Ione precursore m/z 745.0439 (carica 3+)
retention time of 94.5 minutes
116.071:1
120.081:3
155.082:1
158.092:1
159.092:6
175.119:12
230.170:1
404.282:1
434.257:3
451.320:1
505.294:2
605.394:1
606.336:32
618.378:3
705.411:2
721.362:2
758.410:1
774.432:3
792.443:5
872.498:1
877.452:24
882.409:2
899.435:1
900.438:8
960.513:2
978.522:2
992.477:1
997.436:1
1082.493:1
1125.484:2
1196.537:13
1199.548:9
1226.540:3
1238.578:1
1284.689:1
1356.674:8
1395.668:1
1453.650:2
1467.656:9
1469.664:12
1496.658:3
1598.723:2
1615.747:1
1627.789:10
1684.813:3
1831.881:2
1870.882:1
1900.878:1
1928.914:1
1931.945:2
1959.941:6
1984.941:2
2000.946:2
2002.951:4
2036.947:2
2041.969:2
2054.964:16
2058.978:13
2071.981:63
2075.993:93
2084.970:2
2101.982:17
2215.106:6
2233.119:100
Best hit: [TMTpro]-EALSSWLQDGVDGFQVR and a sodium ion in place of a proton (+21.982 Da), position not fixed by the fragments - good, 90%
Protein: Amino acid transporter heavy chain SLC3A2 (Slc3a2, Q794F9) | Species: Rattus norvegicus | Observed mass: 2232.110 Da
Annotated peaks:
175.12 → y1
606.34 → y5
721.36 → y6
877.45 → y8
1615.75 → y14
900.44 → y16++
434.26 → b1
505.29 → b2
618.38 → b3
705.41 → b4
792.44 → b5
978.52 → b6
1356.67 → b9
1627.79 → b12
1684.81 → b13
1831.88 → b14
1959.94 → b15
158.09 → y1-NH3
997.44 → y9-NH3
1125.48 → y10-NH3
1238.58 → y11-NH3
1598.72 → y14-NH3
774.43 → b5-H2O
960.51 → b6-H2O
2041.97 → b16-NH3
1931.95 → a15
2233.12 → parent
120.08 → imm. F
159.09 → imm. W

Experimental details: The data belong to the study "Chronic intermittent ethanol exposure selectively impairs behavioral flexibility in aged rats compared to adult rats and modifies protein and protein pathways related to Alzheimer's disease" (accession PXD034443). Sample origin: Rattus norvegicus. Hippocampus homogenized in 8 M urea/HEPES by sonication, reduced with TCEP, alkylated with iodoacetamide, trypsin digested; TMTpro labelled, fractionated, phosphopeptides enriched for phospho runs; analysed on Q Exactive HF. Recorded for this sample: material: hippocampus; time: aged (70 weeks old at start); tmt mix: ethanol gavage and water gavage rats; fraction: 4. The peptides result from digestion with trypsin. The measurements were made on Q Exactive HF.